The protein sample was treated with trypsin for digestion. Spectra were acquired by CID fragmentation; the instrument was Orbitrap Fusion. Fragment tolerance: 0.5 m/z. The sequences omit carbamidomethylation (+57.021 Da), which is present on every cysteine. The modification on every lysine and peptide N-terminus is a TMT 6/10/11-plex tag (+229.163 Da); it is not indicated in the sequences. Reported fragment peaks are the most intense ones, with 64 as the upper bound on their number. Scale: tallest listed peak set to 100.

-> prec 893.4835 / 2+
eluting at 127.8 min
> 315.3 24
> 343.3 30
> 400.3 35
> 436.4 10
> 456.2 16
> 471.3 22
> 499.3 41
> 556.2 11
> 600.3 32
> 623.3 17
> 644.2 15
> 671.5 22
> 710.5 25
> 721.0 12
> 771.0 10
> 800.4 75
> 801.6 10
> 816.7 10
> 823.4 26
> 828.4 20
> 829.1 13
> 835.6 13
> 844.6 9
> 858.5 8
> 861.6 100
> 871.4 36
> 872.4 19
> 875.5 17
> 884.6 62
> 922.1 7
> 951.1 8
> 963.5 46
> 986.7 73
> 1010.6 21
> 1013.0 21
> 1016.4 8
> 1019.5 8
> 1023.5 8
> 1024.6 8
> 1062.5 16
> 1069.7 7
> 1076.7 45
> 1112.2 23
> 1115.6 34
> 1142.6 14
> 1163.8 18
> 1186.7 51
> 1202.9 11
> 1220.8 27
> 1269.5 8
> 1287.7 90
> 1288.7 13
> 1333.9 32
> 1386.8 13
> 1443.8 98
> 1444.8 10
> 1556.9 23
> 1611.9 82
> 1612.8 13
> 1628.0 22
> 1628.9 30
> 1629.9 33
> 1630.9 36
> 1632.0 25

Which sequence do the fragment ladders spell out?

From precursor m/z 893.4835 and charge 2+, the neutral mass comes to 1784.952 Da.

y series, C-terminal end first, starting from the mass of water plus a proton (19.018):
y? 623.3: +604.3 = a stretch of undetermined residues
y? 710.5: +87.2 = S
y? 823.4: +112.9 = L/I
y? 986.7: +163.3 = Y
y? 1115.6: +128.9 = E
y? 1186.7: +71.1 = A
y? 1287.7: +101.0 = T
y? 1386.8: +99.1 = V
y? 1443.8: +57.0 = G
Delta (MH+ - last y): 342.2 = L/I with the terminal +229.16

The b series goes from the N-terminus, and its starting value is a proton (1.007):
b1 343.3: +342.3 = L/I with the terminal +229.16
b2 400.3: +57.0 = G
b3 499.3: +99.0 = V
b4 600.3: +101.0 = T
b5 671.5: +71.2 = A
b6 800.4: +128.9 = E
b7 963.5: +163.1 = Y
b8 1076.7: +113.2 = L/I
b9 1163.8: +87.1 = S
b10 1220.8: +57.0 = G
b11 1333.9: +113.1 = L/I
b13 1611.9: +278.0 = perhaps D + Y, or F + M, or M + M(+15.99) (order unknown)
Subtract the last b ion from the whole peptide (MH+, less water): 156.0 = R

Together the steps give LGVTAEYLSGL[gap 278.0]R, with each open stretch written as its mass. Any L could be I.

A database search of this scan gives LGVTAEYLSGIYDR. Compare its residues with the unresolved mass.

278.0: YD, 278.090 by calculation
Total: 1784.951 Da calculated, 1784.952 Da from the precursor.

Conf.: near certain
Explained peaks: 623.3 [y5], 710.5 [y6], 823.4 [y7], 986.7 [y8], 1115.6 [y9], 1186.7 [y10], 1287.7 [y11], 1386.8 [y12], 1443.8 [y13], 343.3 [b1], 400.3 [b2], 499.3 [b3], 600.3 [b4], 671.5 [b5], 800.4 [b6], 963.5 [b7], 1076.7 [b8], 1163.8 [b9], 1220.8 [b10], 1333.9 [b11], 1611.9 [b13], 436.4 [y3-NH3], 1269.5 [y11-H2O], 1202.9 [b10-H2O], 315.3 [a1], 471.3 [a3], 884.6 [parent-H2O^2], 1288.7 [y11+i], 1444.8 [y13+i], 1612.8 [b13+i]